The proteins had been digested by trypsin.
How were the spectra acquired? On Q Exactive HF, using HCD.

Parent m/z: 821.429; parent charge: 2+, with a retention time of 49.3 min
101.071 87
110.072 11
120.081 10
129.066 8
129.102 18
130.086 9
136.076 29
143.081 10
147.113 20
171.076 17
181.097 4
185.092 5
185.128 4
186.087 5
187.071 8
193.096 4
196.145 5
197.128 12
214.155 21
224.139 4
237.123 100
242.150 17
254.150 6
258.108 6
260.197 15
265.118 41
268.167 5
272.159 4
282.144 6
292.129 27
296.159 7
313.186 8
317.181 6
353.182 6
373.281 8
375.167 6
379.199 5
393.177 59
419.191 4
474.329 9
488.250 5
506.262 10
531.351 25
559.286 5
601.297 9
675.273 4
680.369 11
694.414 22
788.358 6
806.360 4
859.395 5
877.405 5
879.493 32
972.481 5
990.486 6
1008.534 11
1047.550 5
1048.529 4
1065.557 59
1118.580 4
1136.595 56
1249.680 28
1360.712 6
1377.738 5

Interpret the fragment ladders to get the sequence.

Taking the precursor at m/z 821.429 with its charge of 2+, we get a neutral mass of 1640.843 Da.

The y-ion series, read from the C-terminus, with a start of 19.018 (water plus a proton):
y1 147.113: +128.095 = K
y2 260.197: +113.084 = L/I
y3 373.281: +113.084 = L/I
y4 474.329: +101.048 = T
y5 531.351: +57.022 = G
y6 694.414: +163.063 = Y
y8 879.493: +185.079 = a gap (could be A + N, or G + Q, in either order)
y9 1008.534: +129.041 = E
y10 1065.557: +57.023 = G
y11 1136.595: +71.038 = A
y12 1249.680: +113.085 = L/I
y13 1377.738: +128.058 = Q
Subtracting the last y ion from MH+: 264.11 = a gap (could be T + Y, in either order)

Take a proton (1.007) as the start and read the b series from the N-terminus:
b2 265.118: +264.111 = a gap (could be T + Y, in either order)
b3 393.177: +128.059 = Q
b4 506.262: +113.085 = L/I

These steps get as far as [264.111]QLAGE[185.079]YGTLLK, leaving the gaps open. L is written for L/I.

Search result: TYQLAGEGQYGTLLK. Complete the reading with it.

TY weighs 264.111, for the gap of 264.111.
GQ weighs 185.080, for the gap of 185.079.
Total: 1640.841 Da calculated, 1640.843 Da from the precursor.

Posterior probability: 99%
Fragment ions: 237.123 is a2, 101.071 is immonium Q, 393.177 is b3, 1065.557 is y10, 1136.595 is y11, 265.118 is b2, 879.493 is y8, 136.076 is immonium Y, 1249.680 is y12, 292.129 is YQ internal, 531.351 is y5, 694.414 is y6, 214.155 is QL-CO internal, 147.113 is y1, 129.102 is y1-H2O, 242.150 is QL internal, 260.197 is y2, 680.369 is y13-H2O 2+, 1008.534 is y9, 506.262 is b4, 474.329 is y4, 130.086 is y1-NH3, 373.281 is y3, 313.186 is QLA internal, 187.071 is GE internal, 129.066 is AG internal, 1360.712 is y13-NH3, 375.167 is b3-H2O, 258.108 is AGE internal, 254.150 is GTL-H2O internal, 488.250 is b4-H2O, 186.087 is GQ internal, 1047.550 is y10-H2O, 559.286 is b5-H2O, 1377.738 is y13, 1118.580 is y11-H2O, 272.159 is GTL internal, 1048.529 is y10-NH3, 185.128 is LA internal